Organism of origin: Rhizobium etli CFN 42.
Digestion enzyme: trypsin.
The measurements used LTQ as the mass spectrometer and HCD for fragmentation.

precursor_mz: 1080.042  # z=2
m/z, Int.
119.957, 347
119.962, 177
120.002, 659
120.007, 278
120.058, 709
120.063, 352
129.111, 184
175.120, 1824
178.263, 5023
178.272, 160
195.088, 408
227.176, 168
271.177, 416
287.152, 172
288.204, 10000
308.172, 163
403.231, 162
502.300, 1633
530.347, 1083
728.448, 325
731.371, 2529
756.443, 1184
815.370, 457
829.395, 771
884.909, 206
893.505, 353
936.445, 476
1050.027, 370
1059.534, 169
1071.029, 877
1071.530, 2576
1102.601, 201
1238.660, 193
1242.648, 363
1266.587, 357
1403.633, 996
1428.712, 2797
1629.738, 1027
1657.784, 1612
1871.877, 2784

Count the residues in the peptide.
The peptide is 17 residues long.

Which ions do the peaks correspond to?
175.120 [y1] | 288.204 [y2] | 403.231 [y3] | 502.300 [y4] | 731.371 [y6] | 1266.587 [y10] | 1403.633 [y11] | 1629.738 [y13] | 815.370 [y13^2] | 227.176 [b2] | 530.347 [b4] | 756.443 [b6] | 893.505 [b7] | 1242.648 [b9] | 1428.712 [b11] | 1657.784 [b13] | 829.395 [b13^2] | 1871.877 [b15] | 936.445 [b15^2] | 271.177 [y2-NH3] | 884.909 [y14-NH3^2] | 728.448 [a6] | 1071.029 [p-H2O^2] | 1071.530 [p-NH3^2]

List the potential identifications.
LLFRPEHWYADNDVDLR
How sure: secure, 99%

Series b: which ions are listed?
b2, b4, b6, b7, b9, b11, b13 and b15.

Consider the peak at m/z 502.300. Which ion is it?
m/z: 502.300 | Ion: y4 | Description: the last 4 residues (VDLR), charge 1+

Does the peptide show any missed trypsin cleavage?
None were missed.